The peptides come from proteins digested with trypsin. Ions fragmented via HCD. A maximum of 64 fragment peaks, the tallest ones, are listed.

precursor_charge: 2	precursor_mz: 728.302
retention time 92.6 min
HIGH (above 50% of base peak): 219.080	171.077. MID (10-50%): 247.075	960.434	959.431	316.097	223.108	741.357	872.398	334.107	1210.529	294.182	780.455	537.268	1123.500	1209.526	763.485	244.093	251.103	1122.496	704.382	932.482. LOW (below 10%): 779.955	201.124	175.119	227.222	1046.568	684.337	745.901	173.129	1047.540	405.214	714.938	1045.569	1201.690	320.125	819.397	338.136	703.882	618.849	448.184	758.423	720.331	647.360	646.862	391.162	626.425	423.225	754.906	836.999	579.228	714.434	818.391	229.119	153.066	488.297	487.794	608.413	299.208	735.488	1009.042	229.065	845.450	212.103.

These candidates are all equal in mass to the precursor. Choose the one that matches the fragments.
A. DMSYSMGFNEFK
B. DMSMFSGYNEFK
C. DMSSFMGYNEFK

Chosen: A (DMSYSMGFNEFK).

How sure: secure
Fragment annotation:
y2 294.182
y3 423.225
y4 537.268
y5 684.337
y6 741.357
y7 872.398
y8 959.431
y9 1122.496
y10 1209.526
b2 247.075
b3 334.107
y3-H2O 405.214
b2-H2O 229.065
b3-H2O 316.097
a2 219.080
internal-SY-CO 223.108
internal-NE 244.093
internal-SY 251.103
internal-SYS-H2O 320.125
internal-SYS 338.136
internal-FNE 391.162
internal-GFNE 448.184
y8 M+1 960.434
y9 M+1 1123.500